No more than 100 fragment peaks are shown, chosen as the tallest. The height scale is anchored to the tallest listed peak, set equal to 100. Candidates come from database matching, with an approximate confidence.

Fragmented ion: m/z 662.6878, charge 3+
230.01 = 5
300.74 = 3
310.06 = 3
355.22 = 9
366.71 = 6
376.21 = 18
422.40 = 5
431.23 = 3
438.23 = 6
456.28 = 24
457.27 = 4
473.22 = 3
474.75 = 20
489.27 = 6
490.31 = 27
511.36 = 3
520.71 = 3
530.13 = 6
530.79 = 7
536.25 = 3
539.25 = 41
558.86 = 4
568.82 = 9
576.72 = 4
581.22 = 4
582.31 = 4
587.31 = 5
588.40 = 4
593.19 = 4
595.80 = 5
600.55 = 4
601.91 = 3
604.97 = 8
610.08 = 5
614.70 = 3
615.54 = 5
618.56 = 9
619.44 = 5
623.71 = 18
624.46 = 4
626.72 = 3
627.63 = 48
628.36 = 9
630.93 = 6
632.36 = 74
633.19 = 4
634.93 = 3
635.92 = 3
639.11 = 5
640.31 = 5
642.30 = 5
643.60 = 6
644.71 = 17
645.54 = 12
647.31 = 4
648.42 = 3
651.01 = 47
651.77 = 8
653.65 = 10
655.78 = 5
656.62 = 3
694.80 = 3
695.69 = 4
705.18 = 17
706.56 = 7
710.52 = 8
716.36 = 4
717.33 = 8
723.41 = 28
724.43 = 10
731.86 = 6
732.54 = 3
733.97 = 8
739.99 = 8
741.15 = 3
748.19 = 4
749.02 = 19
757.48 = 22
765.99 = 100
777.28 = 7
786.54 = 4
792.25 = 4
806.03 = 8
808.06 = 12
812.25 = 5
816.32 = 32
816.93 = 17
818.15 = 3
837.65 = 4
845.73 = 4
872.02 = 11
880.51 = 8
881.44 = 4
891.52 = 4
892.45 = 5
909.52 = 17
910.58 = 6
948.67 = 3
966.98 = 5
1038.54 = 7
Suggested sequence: IIQTPGLWESENQNK(+229.16) (99%)
Modified residues: a TMT 6/10/11-plex tag on K15 | Formula: C85[13C]4H141N22[15N]O28 | Explained intensity: 51% | Backbone bonds with an ion: 10 of 14 | From protein: Ras-related protein Rab-18 (RAB18, Q9NP72) | Species: Homo sapiens | Stretches of unproven order: G6-L7, S10-E11, N12-Q13
Identified fragments: y(1) 376.21; y(2) 490.31; y(6)++ 474.75; y(7)++ 539.25; y(8)++ 632.36; y(10)++ 717.33; y(11)++ 765.99; y(12)++ 816.32; y(13)++ 880.51; b(3) 355.22; b(4) 456.28; b(7) 723.41; b(8) 909.52; b(9) 1038.54; b(11)++ 627.63; b(13)++ 749.02; b(14)++ 806.03; b(4)-H2O 438.23; b(13)-H2O++ 739.99; b(4) M+1 457.27; b(7) M+1 724.43; b(8) M+1 910.58

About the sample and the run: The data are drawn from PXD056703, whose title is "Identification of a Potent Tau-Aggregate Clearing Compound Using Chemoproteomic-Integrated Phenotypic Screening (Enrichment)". The sample comes from Homo sapiens. Experimental condition: strain: SH-SY5Y; material: cell lysate; extract: streptavidin enrichment of probe-labelled proteins. The protein sample was treated with trypsin for digestion. Spectra were acquired by CID fragmentation; the instrument was Orbitrap Fusion Lumos. MS2 resolution: low (0.5 m/z tolerance).